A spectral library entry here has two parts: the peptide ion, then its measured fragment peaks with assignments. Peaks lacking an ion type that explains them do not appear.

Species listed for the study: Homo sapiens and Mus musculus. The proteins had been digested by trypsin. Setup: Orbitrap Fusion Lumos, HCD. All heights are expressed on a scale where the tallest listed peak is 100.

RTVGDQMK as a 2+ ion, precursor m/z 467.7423
mass 147.11 | int 36 | ion y1
mass 258.16 | int 2 | ion b2
mass 260.11 | int 3 | ion internal-QM
mass 260.14 | int 4 | ion y2-H2O
mass 265.14 | int 5 | ion b5 2+
mass 278.15 | int 23 | ion y2
mass 329.17 | int 3 | ion b6 2+
mass 357.22 | int 9 | ion b3
mass 388.20 | int 10 | ion y3-H2O
mass 389.19 | int 19 | ion y3-NH3
mass 406.21 | int 12 | ion y3
mass 414.25 | int 7 | ion b4
mass 458.74 | int 7 | ion p-H2O 2+
mass 459.23 | int 14 | ion p-NH3 2+
mass 511.26 | int 3 | ion b5-H2O
mass 512.25 | int 7 | ion b5-NH3
mass 529.27 | int 100 | ion b5
mass 578.26 | int 2 | ion y5
mass 629.34 | int 7 | ion a6
mass 639.32 | int 2 | ion b6-H2O
mass 640.31 | int 7 | ion b6-NH3
mass 657.33 | int 89 | ion b6
mass 677.32 | int 3 | ion y6
mass 760.38 | int 36 | ion a7
mass 771.34 | int 3 | ion b7-NH3
mass 778.38 | int 5 | ion y7
mass 788.37 | int 44 | ion b7
Match confidence: 0.99